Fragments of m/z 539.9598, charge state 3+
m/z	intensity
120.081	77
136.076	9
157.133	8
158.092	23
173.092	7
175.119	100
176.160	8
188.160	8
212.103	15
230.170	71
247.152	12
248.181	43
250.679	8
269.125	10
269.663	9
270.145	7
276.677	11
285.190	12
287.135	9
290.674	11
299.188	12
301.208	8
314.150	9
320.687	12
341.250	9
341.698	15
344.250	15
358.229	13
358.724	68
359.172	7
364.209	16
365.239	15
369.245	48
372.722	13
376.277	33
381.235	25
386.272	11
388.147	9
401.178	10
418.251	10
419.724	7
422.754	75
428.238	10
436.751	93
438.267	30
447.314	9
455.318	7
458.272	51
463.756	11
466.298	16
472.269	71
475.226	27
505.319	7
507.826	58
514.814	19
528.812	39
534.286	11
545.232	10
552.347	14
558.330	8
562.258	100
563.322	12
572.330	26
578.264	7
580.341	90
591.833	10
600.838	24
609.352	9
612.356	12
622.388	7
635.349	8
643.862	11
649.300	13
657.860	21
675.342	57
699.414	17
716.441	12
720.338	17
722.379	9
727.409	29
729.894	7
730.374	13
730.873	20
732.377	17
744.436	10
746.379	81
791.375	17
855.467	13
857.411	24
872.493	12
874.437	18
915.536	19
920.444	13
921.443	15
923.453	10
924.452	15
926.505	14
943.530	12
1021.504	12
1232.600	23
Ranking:
1. [TMT6plex]-RPNFQALSGNER | confident
Molecular formula: C66[13C]4H113N22[15N]O21 | Calculated mass: 1616.8586 Da | Precursor mass error: -0.6 ppm | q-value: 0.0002 | Protein: Glutamate receptor ionotropic, kainate 5 (Grik5, Q63273) | Position in protein: 431-442 | Taxon: Rattus norvegicus
Peak annotations: y1 175.12 | y5 562.26 | b5 2+ 436.75 | b3-NH3 580.34 | y7 746.38 | imm F 120.08 | whole tag 230.17 | b6 2+ 472.27 | y6 675.34 | b7 2+ 528.81 | b4-NH3 727.41 | y4 475.23 | b8 2+ 572.33 | b9 2+ 600.84 | y8-NH3 857.41 | y1-NH3 158.09 | y11 1232.60 | b10 2+ 657.86 | a6 915.54 | y8 874.44 | b4-NH3 2+ 364.21 | b2-NH3 466.30 | int PN 212.10 | b6-NH3 926.51 | b5-NH3 855.47 | b4 2+ 372.72 | b3 2+ 299.19 | b8-H2O 2+ 563.32 | y9 1021.50 | a4 716.44 | b6 943.53 | b5 872.49 | parent-NH3 3+ 534.29 | b1 386.27 | b3-NH3 2+ 290.67 | b6-NH3 2+ 463.76 | y3-NH3 401.18 | b4 744.44 | y5-NH3 545.23 | b9-H2O 2+ 591.83 | b5-NH3 2+ 428.24 | b11 2+ 722.38 | y2-NH3 287.14 | int SGNE 388.15 | int PNF 359.17

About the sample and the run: Sample species: Rattus norvegicus. The sample: material: whole brain. Digestion: trypsin. Instrument: Orbitrap Fusion, HCD.